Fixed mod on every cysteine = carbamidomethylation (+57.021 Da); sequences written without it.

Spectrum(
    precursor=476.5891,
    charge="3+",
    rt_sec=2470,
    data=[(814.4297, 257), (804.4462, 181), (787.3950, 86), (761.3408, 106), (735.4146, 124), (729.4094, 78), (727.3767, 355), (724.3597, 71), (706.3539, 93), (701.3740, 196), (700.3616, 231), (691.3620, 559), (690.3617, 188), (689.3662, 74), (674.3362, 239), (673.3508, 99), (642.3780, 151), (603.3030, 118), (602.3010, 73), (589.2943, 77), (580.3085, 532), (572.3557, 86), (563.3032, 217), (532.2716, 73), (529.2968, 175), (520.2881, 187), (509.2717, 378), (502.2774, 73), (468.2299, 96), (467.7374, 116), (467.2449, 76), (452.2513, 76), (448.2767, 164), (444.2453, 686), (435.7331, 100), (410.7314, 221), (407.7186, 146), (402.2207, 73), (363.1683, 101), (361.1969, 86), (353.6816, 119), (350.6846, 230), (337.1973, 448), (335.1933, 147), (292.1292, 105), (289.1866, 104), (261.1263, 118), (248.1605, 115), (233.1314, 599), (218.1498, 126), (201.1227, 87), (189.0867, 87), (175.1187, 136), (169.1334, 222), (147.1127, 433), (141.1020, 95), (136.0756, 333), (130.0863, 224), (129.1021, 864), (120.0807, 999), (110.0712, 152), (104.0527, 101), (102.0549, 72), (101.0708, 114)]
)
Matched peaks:
imm. E	102.05
imm. F	120.08
y1-H2O	129.10
y1-NH3	130.09
imm. Y	136.08
y1	147.11
y2-NH3	201.12
y2	218.15
y3	289.19
internal-AGY	292.13
internal-AGYA	363.17
y4	452.25
y5	509.27
y6	580.31
y7	727.38
Sequences that fit:
#1 TKKDEVFAGYAAK | 99%
PTMs: none | Elemental formula: C65H102N16O20 | Monoisotopic mass: 1426.7456 Da | Explained intensity: 37% | Bonds covered: 7 of 12 | Neutral mass: 1426.745 Da
Probably co-isolated: M[Oxidation]LQDLSTK/2 at m/z 476.24, with y2 248.16, b2 261.13, y3 335.19, y4 448.28, y5 563.30, y6 691.36, y7 804.45

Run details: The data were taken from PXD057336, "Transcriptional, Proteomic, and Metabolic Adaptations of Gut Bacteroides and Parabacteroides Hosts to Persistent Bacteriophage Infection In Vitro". Protein cleavage by trypsin. Fragment spectra were generated by HCD and measured on Orbitrap Exploris 480.